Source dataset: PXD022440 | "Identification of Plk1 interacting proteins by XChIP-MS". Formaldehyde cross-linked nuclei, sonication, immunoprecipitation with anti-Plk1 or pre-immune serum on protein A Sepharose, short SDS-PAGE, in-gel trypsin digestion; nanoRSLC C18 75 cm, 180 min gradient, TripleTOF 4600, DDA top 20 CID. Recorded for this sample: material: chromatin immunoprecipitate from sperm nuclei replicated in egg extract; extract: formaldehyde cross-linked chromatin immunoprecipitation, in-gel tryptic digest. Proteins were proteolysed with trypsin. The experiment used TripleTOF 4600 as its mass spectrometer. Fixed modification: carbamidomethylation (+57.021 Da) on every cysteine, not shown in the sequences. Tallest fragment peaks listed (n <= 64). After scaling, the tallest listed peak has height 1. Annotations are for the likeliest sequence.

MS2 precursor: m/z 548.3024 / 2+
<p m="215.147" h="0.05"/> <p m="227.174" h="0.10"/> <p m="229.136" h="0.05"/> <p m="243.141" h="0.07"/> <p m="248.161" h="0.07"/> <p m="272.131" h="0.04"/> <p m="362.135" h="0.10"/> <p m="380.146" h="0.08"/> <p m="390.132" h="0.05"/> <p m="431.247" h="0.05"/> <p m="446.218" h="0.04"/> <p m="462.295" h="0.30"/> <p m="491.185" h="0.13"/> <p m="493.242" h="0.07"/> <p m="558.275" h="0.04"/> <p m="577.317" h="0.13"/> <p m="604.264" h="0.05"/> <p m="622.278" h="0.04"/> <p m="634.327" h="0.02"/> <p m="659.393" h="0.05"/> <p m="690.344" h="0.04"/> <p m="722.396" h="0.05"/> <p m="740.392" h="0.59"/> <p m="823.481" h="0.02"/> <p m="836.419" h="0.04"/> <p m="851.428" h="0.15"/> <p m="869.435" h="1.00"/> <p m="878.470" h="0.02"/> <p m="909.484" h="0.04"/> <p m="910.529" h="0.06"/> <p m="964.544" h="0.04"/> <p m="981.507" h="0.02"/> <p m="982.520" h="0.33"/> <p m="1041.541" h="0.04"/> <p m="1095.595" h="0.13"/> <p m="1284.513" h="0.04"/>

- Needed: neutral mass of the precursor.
  1094.590 Da, calculated as (m/z − 1.00728) × 2.

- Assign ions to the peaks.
  248.161 y2 +TK, 462.295 y4 +TL, 577.317 y5 +D, 740.392 y6 +Y, 869.435 y7 +E, 982.520 y8 +L, 227.174 b2 +LL, 851.428 y7-H2O, 1095.595 precursor, 362.135 int. YDT-H2O, 380.146 int. YDT

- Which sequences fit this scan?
  LLEYDTLTK 99%